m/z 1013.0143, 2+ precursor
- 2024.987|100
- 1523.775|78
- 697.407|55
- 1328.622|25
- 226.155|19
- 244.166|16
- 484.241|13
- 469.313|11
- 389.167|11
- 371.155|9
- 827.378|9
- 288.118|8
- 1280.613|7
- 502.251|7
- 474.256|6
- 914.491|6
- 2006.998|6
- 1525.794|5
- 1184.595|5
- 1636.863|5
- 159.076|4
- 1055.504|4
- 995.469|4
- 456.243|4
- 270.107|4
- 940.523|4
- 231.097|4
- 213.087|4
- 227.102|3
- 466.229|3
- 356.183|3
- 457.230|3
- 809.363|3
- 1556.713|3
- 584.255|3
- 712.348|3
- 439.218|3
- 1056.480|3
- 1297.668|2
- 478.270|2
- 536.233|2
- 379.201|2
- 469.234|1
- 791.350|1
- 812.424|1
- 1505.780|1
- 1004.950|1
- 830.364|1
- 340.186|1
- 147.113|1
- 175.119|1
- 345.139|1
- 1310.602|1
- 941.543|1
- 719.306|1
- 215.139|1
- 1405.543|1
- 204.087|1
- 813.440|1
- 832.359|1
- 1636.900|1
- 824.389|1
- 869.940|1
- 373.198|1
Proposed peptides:
#1 TGETLPEIEDKDPMPKPK, probability 99%
Chemical formula: C88H145N21O31S | Mass error: +0.2 ppm | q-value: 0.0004 | Protein match: Uncharacterized protein (NEMVEDRAFT_v1g248322, A7T099) | Taxon: Nematostella vectensis | Measured neutral mass: 2024.014 Da | Order not fixed by the main ion series: T1-G2, P6-E7, E9-D10, P13-M14
Interpreted peaks: 147.113 = y1, 244.166 = y2, 469.313 = y4, 697.407 = y6, 812.424 = y7, 940.523 = y8, 1184.595 = y10, 1297.668 = y11, 1523.775 = y13, 1636.863 = y14, 159.076 = b2, 288.118 = b3, 389.167 = b4, 502.251 = b5, 1328.622 = b12, 1556.713 = b14, 827.378 = b15^2+, 226.155 = y2-18, 1505.780 = y13-18, 270.107 = b3-18, 371.155 = b4-18, 484.241 = b5-18, 1310.602 = b12-18, 474.256 = a5, 213.087 = internal DP, 215.139 = internal TL, 227.102 = internal PE, 231.097 = internal ET, 340.186 = internal LPE, 584.255 = internal PEIED, 712.348 = internal PEIEDK

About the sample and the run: The sample was taken from Nematostella vectensis. Proteins were subjected to digestion with trypsin. The data come from Q Exactive. Peaks come from MaxQuant's processed lists, in which most multiply charged fragments are given as 1+.